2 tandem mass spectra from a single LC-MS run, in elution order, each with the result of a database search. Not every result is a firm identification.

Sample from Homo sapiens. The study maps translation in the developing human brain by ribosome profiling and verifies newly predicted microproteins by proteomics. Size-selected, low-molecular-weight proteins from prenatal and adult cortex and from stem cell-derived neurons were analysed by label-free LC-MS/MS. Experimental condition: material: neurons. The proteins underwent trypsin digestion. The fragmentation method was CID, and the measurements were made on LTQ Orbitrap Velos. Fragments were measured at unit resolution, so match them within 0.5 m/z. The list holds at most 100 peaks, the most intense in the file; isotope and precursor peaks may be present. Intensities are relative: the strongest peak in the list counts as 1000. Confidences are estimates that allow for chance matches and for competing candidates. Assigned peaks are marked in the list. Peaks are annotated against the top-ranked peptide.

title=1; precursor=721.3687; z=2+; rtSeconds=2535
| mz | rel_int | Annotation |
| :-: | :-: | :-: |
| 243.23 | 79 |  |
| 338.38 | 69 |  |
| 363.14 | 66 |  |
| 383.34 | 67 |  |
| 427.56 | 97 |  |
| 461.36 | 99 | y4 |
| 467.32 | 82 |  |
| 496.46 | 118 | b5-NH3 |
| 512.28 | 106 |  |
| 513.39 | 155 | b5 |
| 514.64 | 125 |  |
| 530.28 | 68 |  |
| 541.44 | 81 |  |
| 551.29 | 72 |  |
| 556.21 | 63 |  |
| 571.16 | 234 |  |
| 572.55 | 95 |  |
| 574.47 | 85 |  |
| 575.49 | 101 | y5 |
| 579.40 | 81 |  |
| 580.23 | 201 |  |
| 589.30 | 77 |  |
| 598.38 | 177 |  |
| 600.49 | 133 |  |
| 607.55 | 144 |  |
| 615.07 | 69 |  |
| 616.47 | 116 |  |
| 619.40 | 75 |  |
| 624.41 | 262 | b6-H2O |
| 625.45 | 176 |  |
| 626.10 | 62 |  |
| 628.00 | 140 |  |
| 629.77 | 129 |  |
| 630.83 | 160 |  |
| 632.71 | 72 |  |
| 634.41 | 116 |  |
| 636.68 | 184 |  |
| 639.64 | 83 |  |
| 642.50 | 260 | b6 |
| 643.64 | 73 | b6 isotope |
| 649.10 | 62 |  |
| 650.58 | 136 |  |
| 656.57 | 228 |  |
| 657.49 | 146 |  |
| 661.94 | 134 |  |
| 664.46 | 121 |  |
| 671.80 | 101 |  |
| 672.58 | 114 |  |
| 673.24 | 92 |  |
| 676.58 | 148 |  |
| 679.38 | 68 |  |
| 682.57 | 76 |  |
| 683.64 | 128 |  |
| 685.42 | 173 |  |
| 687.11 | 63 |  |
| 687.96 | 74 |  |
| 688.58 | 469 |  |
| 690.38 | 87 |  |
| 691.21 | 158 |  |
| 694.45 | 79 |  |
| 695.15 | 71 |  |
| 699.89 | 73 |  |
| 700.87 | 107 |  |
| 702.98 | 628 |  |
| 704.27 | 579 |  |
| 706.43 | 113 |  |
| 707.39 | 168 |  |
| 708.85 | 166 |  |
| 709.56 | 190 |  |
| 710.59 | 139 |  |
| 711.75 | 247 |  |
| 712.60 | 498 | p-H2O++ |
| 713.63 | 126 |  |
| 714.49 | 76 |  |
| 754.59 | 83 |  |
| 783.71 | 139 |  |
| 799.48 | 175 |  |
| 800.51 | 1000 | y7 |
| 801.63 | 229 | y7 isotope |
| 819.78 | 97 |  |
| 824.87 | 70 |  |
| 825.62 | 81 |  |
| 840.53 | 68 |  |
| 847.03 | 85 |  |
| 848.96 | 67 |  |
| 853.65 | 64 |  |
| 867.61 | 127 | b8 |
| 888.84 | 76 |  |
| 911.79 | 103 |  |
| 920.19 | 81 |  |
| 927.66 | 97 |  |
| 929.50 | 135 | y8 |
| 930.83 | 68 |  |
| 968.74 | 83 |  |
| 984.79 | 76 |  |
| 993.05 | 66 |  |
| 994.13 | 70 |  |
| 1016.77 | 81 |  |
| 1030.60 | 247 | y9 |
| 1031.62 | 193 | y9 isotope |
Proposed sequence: GLLQTEPQNN(+0.98)QAK (toss-up) / GLLQTEPQNNQ(+0.98)AK (long shot) / GLLQTEPQN(+0.98)NQAK (long shot) / GLLQTEPQ(+0.98)NNQAK (long shot)
The fragments leave the site open.

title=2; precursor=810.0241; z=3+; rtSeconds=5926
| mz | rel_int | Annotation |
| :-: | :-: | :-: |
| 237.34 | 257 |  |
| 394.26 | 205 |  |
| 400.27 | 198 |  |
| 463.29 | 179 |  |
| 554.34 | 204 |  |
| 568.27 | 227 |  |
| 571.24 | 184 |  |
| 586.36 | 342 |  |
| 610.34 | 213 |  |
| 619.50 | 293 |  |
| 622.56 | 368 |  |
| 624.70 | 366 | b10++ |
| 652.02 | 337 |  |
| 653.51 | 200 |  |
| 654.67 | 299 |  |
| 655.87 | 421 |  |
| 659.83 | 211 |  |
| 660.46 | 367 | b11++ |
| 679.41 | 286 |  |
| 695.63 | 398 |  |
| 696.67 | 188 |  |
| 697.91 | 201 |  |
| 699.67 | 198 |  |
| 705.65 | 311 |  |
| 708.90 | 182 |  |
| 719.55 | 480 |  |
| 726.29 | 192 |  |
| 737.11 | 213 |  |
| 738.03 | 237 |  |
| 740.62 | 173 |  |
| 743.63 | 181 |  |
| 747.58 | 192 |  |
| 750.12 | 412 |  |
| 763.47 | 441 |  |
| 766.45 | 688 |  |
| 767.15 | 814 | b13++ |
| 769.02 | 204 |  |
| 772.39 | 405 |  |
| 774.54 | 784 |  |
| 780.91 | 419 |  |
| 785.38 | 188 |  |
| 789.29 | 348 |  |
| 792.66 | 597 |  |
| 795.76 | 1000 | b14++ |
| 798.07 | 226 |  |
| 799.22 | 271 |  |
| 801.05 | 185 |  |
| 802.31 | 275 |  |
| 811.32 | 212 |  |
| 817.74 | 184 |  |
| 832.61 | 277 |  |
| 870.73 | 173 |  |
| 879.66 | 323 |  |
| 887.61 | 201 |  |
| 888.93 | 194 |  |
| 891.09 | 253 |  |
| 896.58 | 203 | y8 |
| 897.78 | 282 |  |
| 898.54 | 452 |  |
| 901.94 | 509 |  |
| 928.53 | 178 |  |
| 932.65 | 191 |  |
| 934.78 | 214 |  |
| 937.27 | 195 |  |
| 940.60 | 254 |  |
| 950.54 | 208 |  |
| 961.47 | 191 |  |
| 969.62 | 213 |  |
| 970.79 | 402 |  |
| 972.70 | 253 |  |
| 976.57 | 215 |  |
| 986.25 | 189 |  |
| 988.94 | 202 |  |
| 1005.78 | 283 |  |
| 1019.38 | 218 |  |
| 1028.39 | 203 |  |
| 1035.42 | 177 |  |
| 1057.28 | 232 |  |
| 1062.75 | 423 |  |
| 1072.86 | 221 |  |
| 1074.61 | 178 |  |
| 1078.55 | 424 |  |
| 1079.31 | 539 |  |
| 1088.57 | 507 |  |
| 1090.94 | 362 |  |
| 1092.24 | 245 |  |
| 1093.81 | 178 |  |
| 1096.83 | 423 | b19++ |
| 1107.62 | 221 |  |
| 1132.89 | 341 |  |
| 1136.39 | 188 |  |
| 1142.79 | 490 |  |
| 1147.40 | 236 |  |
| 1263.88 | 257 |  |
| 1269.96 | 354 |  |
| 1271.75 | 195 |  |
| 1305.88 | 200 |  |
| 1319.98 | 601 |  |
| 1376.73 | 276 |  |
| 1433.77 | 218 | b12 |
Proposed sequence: VYIN(+0.98)YYDMNAANVGWNNSTFA (long shot) / VYINYYDMN(+0.98)AANVGWNNSTFA (long shot)
The fragments leave the site open.